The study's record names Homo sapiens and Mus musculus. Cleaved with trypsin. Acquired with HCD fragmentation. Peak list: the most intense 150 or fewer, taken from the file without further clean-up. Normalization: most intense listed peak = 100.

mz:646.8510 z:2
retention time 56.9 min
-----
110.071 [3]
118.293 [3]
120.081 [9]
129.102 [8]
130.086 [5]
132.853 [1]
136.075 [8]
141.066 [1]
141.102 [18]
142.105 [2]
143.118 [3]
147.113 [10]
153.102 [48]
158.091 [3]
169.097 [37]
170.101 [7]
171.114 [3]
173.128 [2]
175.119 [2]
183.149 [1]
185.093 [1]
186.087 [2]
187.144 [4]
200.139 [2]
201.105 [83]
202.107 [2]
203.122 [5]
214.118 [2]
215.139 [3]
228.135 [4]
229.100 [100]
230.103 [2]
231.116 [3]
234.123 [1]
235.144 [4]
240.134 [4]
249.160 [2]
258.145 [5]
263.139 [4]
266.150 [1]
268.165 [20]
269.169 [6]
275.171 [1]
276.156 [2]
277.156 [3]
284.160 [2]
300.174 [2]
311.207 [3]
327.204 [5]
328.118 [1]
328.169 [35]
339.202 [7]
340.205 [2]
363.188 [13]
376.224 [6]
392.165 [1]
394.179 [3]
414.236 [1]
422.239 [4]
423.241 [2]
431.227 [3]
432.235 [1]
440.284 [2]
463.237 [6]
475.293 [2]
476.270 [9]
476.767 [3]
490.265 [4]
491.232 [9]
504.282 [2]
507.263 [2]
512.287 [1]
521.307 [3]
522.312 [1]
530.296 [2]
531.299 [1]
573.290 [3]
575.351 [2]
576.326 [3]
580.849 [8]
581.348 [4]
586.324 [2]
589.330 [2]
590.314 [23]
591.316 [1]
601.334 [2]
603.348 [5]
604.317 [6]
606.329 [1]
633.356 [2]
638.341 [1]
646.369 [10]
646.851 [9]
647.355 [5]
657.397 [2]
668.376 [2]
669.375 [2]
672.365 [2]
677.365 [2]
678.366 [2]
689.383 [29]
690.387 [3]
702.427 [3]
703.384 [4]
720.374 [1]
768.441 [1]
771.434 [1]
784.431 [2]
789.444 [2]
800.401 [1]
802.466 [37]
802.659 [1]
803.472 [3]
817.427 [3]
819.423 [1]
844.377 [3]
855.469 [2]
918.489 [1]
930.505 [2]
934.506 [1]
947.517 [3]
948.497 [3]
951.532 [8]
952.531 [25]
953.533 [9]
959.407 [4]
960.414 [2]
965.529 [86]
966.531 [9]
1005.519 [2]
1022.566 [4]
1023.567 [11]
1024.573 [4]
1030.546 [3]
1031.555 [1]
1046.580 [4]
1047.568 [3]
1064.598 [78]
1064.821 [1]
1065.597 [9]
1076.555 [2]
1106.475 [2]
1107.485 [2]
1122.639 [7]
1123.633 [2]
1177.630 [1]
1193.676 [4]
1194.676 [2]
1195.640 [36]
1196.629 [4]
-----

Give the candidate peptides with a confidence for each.
PMVYLVNLSEK
Posterior probability: 0.99

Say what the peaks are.
y1-H2O (129.102), y1-NH3 (130.086), immonium Y (136.075), y1 (147.113), int(NL-CO) (200.139), a2 (201.105), a2 13C (202.107), int(MV-CO) (203.122), int(VN) (214.118), int(NL) (228.135), b2 (229.100), b2 13C (230.103), int(MV) (231.116), int(VY-CO) (235.144), int(YL-CO) (249.160), y2-H2O (258.145), int(VY) (263.139), y2 (276.156), int(YL) (277.156), a3 (300.174), int(LVN) (327.204), b3 (328.169), y3 (363.188), int(VYL) (376.224), int(MVY) (394.179), int(VNLS) (414.236), int(LVNL) (440.284), a4 (463.237), int(VYLV) (475.293), y4 (476.270), int(YLVN) (490.265), b4 (491.232), int(MVYL) (507.263), y5-NH3 (573.290), y5 (590.314), y5 13C (591.316), b5 (604.317), prec-NH3²⁺ (638.341), prec²⁺ (646.851), prec²⁺ 13C (647.355), y6 (689.383), y6 13C (690.387), b6 (703.384), b7-NH3 (800.401), y7 (802.466), y7 13C (803.472), b7 (817.427), b8 (930.505), y8-H2O (947.517), y8-NH3 (948.497), y8 (965.529), y8 13C (966.531), y9-H2O (1046.580), y9-NH3 (1047.568), y9 (1064.598), y9 13C (1065.597), y10-H2O (1177.630), y10 (1195.640)

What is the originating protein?
Obg-like ATPase 1 (OLA1, Q9NTK5, Homo sapiens), residues 224 to 234 (other genes whose proteins hold it: 1).

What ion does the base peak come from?
m/z 229.100 = b2; the first 2 residues (PM), charge 1+.

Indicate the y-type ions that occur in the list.
y1, y2, y3, y4, y5, y6, y7, y8, y9 and y10.

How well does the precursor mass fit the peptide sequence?
The computed m/z is 646.8496; the error is therefore +2.2 ppm.